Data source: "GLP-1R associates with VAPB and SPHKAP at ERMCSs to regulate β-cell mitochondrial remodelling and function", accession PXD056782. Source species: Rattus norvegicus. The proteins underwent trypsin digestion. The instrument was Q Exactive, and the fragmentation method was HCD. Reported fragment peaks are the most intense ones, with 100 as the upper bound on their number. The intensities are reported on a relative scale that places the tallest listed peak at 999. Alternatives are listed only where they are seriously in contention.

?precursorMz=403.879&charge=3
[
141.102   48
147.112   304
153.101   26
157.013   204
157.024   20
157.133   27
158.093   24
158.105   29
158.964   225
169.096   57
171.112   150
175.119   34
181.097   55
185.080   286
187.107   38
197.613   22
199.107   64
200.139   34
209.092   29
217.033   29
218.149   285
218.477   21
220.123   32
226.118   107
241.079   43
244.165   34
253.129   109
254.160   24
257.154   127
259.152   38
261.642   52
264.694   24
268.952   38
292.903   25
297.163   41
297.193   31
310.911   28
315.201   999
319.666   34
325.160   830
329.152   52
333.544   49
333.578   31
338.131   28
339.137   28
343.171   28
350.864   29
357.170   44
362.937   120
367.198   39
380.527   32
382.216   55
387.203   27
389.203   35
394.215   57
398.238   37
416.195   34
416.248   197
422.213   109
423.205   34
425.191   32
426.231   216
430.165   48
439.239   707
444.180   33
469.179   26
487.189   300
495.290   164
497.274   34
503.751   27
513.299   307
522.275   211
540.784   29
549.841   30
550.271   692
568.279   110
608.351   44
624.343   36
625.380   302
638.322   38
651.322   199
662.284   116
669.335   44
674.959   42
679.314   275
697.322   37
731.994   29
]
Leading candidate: EGRPQEPTPAK (confidence 0.99)
PTMs: none
Formula: C51H84N16O18
Calculated mass: 1208.6149 Da
Matched intensity: 60%
Bonds covered: 7 of 10
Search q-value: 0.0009
Measured neutral mass: 1208.615 Da
Order not shown by the fragments: E1-R3, P4-Q5
Peak identities:
- 141.102: int(PA-CO)
- 147.112: y1
- 158.105: y3^2
- 169.096: int(PA)
- 171.112: int(PT-CO)
- 181.097: int(PT-H2O)
- 199.107: int(PT)
- 200.139: y2-H2O
- 218.149: y2
- 226.118: int(PQ)
- 254.160: int(RP)
- 257.154: y5^2
- 297.193: y3-H2O
- 315.201: y3
- 325.160: b3-H2O
- 343.171: b3
- 367.198: int(PTPA)
- 382.216: int(RPQ)
- 398.238: y4-H2O
- 416.248: y4
- 422.213: b4-H2O
- 439.239: int(GRPQ)
- 495.290: y5-H2O
- 513.299: y5
- 550.271: b5-H2O
- 568.279: b5
- 679.314: b6-H2O
- 697.322: b6